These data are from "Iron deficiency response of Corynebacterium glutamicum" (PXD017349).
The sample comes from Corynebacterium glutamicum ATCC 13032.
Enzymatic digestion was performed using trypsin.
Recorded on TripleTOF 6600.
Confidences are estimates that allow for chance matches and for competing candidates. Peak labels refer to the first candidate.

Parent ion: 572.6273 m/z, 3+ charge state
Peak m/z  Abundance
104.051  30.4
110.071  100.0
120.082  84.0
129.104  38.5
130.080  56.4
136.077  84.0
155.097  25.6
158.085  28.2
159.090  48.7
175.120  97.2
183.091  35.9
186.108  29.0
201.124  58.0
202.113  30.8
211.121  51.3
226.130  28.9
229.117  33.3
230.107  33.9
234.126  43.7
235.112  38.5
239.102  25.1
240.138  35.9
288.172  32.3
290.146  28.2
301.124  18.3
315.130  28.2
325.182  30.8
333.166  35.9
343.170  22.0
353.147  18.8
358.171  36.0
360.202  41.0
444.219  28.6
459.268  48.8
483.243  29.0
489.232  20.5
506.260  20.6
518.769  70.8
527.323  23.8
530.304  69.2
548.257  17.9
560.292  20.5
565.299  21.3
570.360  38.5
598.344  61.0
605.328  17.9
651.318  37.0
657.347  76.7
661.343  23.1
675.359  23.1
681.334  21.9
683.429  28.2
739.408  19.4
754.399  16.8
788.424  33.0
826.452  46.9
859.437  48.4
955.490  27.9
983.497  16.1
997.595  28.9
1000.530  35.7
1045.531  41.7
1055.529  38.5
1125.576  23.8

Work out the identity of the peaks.
104.051 M immonium | 159.090 W immonium | 175.120 y1 | 211.121 b2-NH3 | 343.170 y3-NH3 | 360.202 y3 | 459.268 y4 | 530.304 y5 | 598.344 b5 | 661.343 y6 | 826.452 b7 | 1055.529 b9

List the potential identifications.
ARLWAIDNDMAVGQR
ID confidence: 99%

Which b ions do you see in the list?
b5, b7 and b9.